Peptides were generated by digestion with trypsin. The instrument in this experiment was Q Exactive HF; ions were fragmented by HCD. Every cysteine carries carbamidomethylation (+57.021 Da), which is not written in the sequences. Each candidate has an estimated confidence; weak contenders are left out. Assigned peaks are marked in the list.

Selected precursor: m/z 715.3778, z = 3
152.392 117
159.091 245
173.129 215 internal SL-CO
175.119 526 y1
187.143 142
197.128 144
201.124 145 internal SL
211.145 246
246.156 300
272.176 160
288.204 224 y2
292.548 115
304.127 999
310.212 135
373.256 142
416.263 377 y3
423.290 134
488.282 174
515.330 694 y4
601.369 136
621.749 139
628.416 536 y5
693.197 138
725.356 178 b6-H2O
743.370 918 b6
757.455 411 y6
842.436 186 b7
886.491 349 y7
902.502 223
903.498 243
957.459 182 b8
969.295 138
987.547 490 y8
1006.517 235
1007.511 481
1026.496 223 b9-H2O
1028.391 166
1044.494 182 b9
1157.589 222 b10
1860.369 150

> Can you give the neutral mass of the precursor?
From (m/z − 1.00728) × 3 we get 2143.112 Da.

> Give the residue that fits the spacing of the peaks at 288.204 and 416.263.
The residue matching the gap of 128.059 is glutamine (Q), residue mass 128.059.

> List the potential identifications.
RQLEESVDSLTEELVQLR [0.99]

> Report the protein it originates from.
Kinesin-like protein (KIF5B, A0A3Q1MXL6), residues 685 to 702.